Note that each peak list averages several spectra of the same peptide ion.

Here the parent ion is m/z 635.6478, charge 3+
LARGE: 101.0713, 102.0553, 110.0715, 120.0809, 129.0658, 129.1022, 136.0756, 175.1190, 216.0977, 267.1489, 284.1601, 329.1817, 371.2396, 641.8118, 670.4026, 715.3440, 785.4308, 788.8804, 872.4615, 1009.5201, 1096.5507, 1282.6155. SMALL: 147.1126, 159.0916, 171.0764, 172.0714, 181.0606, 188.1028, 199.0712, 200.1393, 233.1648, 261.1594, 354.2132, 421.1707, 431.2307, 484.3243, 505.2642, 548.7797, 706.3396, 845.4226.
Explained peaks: 175.12: y1 +R, 371.24: y3 +PV, 484.32: y4 +L, 670.40: y5 +W, 785.43: y6 +D, 872.46: y7 +S, 1009.52: y8 +H, 505.26: y8++, 1096.55: y9 +S, 548.78: y9++, 1282.62: y11 +GE, 641.81: y11++, 715.34: y12++ +F, 788.88: y13++ +F, 845.42: y14++ +I, 216.10: b2 +TN, 329.18: b3 +I, 354.21: y3-NH3, 706.34: y12-H2O++, 199.07: b2-NH3, 188.10: a2, 233.16: internal-IF-CO, 261.16: internal-IF, 421.17: internal-FGES, 102.06: Imm-E, 110.07: Imm-H, 120.08: Imm-F, 159.09: Imm-W
Peptide: TNIFFGESHSDWLPVR
Confidence in the match: 99%
Alternatives: none close
Modified residues: none | Theoretical neutral mass: 1903.9217 Da | Matched intensity: 71% | Order not fixed by the main ion series: T1-N2, G6-E7, P14-V15

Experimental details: The material is from Escherichia coli. Note that fragmentation was by HCD.